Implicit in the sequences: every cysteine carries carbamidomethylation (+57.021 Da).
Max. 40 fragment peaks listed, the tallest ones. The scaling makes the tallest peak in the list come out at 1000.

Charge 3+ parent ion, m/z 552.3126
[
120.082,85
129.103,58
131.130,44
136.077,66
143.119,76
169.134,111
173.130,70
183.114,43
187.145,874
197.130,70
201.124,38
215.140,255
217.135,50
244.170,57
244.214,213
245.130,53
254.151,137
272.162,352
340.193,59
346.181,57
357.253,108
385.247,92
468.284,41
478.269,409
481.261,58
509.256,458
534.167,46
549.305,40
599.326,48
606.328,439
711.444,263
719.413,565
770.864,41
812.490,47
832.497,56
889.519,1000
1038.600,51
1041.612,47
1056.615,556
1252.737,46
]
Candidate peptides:
1) LSAMPVPFTPELKPK	0.99
PTMs: none; Formula: C78H127N17O20S; Calculated monoisotopic mass: 1653.9164 Da; Precursor error: -0.3 ppm; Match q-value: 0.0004; Protein: High mobility group nucleosome-binding domain-containing protein 5 (Hmgn5, Q9JL35); Location: 21-35; Taxon: Mus musculus; Observed mass: 1653.916 Da; Residues whose order the peaks leave open: L1-S2, P5-V6, P7-F8, P10-K13, P14-K15
Interpreted peaks:
[
120.082,85 "Imm-F"
129.103,58 "y1-H2O"
131.130,44 "?"
136.077,66 "?"
143.119,76 "?"
169.134,111 "?"
173.130,70 "a2"
183.114,43 "b2-H2O"
187.145,874 "?"
197.130,70 "?"
201.124,38 "b2"
215.140,255 "?"
217.135,50 "?"
244.170,57 "y2"
244.214,213 "?"
245.130,53 "?"
254.151,137 "b3-H2O"
272.162,352 "b3"
340.193,59 "?"
346.181,57 "PFT internal"
357.253,108 "?"
385.247,92 "?"
468.284,41 "PELK internal"
478.269,409 "?"
481.261,58 "?"
509.256,458 "?"
534.167,46 "?"
549.305,40 "?"
599.326,48 "b6"
606.328,439 "?"
711.444,263 "y6"
719.413,565 "?"
770.864,41 "?"
812.490,47 "y7"
832.497,56 "?"
889.519,1000 "?"
1038.600,51 "y9-H2O"
1041.612,47 "?"
1056.615,556 "y9"
1252.737,46 "y11"
]

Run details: Sampled organism(s): Mus musculus. Sample conditions: material: hematopoietic stem cells. Protease: trypsin. Measurements were performed with Orbitrap Fusion Lumos as the instrument.